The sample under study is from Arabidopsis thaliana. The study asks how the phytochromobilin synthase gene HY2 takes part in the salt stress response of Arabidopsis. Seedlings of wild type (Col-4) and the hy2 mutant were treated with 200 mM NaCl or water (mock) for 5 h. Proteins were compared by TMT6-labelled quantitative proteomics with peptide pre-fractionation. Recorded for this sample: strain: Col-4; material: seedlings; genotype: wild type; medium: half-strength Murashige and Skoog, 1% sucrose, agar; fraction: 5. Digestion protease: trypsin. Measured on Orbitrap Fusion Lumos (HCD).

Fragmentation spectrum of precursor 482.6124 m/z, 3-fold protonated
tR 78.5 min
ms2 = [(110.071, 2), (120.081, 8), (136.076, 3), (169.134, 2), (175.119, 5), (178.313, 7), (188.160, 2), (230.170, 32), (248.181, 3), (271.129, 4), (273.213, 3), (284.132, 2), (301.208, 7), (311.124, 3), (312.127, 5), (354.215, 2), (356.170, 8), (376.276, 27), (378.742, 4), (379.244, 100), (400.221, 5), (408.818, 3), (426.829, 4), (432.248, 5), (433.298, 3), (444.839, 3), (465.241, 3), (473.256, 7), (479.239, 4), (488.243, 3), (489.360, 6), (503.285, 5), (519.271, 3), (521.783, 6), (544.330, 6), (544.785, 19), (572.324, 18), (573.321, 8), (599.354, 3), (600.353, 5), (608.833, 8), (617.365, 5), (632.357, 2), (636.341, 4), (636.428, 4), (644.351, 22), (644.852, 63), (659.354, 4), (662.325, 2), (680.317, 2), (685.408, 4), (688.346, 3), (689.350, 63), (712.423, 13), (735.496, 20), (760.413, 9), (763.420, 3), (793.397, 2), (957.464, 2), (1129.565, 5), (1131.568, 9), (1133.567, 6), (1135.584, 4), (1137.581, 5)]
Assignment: (+229.16)-AMAADVFIK(+229.16) with a sodium ion in place of a proton (+21.982 Da); the site is not settled (confidence 90%)
Measured neutral mass: 1444.815 Da
Ion assignments:
  376.276 y1
  489.360 y2
  636.428 y3
  735.496 y4
  301.208 b1
  432.248 b2
  503.285 b3
  957.464 b7
  273.213 a1
  120.081 imm. F
  230.170 intact tag